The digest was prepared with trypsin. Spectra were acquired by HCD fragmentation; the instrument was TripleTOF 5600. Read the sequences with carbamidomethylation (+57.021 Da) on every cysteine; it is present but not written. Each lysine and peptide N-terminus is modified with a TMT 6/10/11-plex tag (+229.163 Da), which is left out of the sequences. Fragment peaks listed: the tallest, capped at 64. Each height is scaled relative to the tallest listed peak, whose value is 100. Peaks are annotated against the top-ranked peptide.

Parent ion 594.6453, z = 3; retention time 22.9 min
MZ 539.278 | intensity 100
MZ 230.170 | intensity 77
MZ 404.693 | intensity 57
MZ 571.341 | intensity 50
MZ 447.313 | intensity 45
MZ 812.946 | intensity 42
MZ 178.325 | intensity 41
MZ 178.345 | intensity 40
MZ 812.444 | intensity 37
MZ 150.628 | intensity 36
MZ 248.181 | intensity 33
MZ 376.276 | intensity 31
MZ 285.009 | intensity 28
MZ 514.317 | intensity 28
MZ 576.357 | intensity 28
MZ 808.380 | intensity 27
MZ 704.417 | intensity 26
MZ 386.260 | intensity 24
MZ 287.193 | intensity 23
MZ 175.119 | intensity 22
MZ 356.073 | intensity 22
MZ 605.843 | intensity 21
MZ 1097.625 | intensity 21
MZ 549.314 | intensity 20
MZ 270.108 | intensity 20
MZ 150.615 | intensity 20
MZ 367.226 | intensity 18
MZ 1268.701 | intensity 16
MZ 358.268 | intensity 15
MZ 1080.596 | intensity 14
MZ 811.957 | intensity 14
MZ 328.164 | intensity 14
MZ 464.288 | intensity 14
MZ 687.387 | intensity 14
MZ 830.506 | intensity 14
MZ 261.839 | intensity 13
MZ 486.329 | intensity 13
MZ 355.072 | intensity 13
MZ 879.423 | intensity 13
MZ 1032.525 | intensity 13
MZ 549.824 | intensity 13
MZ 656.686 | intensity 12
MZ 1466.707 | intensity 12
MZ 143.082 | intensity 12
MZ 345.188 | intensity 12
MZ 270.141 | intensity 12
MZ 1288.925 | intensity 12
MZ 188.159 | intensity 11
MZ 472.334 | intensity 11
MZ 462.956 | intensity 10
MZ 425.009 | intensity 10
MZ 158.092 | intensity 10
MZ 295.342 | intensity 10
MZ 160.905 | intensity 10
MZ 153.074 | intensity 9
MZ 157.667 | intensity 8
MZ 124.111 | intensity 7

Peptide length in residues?
Residues: 13.

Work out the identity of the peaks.
mz,ion
539.278,b3
230.170,cleaved tag
404.693,b6^2+
447.313,y2
376.276,y1
576.357,y3
808.380,b6
704.417,y4
270.108,GDP internal
367.226,b1
358.268,y1-18
328.164,AQQ internal
687.387,y4-17
879.423,b7
270.141,b3^2+

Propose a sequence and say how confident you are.
HGDPGDAAQQEAK, probability 99%

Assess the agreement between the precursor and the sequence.
m/z (calc) = 594.6443; error = +1.7 ppm.

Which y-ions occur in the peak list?
y1, y2, y3 and y4.

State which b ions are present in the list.
b1, b3, b6 and b7.